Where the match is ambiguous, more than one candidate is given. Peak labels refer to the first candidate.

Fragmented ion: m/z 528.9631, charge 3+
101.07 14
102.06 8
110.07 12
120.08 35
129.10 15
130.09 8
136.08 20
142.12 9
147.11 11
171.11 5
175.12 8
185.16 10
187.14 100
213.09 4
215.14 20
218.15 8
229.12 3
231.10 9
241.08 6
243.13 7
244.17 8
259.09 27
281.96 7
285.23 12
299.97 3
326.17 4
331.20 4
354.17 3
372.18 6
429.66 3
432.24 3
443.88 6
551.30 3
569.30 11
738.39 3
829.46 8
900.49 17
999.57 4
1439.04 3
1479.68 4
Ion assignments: {"y1": 147.11, "y2": 244.17, "y3": 331.20, "y4": 432.24, "y5": 569.30, "y7": 829.46, "y8": 900.49, "y9": 999.57, "b2": 215.14, "y1-H2O": 129.10, "y1-NH3": 130.09, "y5-H2O": 551.30, "b3-H2O": 326.17, "a2": 187.14, "internal VA": 171.11, "internal EE-CO": 231.10, "internal EE-H2O": 241.08, "internal IE": 243.13, "internal EE": 259.09, "internal IEE-H2O": 354.17, "internal IEE": 372.18, "Imm-E": 102.06, "Imm-H": 110.07, "Imm-F": 120.08}
Best match: TIEELVAFLHTSPK
How sure: almost certain, 99%
Alternatives: none
Modifications: none
Formula: C73H117N17O22
Calculated monoisotopic mass: 1583.8559 Da
Mass error: +7.3 ppm
Bond coverage: 9 of 13
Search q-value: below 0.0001
From protein: Proline--tRNA ligase (proS, A0AA87NRP9)
Residues: 263-276
Precursor neutral mass: 1583.867 Da

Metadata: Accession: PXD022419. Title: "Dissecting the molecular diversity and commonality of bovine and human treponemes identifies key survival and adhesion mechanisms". The peptides come from proteins digested with trypsin. Measurements were performed with Q Exactive as the instrument.